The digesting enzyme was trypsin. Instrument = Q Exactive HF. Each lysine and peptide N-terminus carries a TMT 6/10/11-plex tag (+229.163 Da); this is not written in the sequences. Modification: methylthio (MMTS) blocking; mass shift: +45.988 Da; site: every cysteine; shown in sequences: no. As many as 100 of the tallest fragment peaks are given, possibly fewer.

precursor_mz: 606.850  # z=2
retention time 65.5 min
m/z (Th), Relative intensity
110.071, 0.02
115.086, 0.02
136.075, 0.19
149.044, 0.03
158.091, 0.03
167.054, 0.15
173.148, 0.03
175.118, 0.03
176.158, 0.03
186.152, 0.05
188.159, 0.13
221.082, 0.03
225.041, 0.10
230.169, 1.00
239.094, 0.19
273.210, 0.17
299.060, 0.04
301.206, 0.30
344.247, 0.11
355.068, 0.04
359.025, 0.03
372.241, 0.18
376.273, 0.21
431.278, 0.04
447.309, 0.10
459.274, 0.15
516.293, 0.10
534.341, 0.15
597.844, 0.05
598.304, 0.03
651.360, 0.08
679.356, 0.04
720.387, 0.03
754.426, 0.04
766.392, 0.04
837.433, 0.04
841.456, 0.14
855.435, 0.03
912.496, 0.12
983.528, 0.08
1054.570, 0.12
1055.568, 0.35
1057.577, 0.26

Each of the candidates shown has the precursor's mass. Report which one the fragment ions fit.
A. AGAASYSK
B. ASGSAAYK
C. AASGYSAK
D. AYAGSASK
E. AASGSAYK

Answer: C

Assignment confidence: secure, 99%
Fragment annotation:
| m/z | ion |
|---|---|
| 376.273 | y1 |
| 447.309 | y2 |
| 534.341 | y3 |
| 754.426 | y5 |
| 841.456 | y6 |
| 912.496 | y7 |
| 301.206 | b1 |
| 372.241 | b2 |
| 459.274 | b3 |
| 516.293 | b4 |
| 679.356 | b5 |
| 766.392 | b6 |
| 837.433 | b7 |
| 273.210 | a1 |
| 344.247 | a2 |
| 431.278 | a3 |
| 651.360 | a5 |
| 597.844 | precursor-H2O²⁺ |
| 136.075 | imm Y |
| 230.169 | cleaved tag |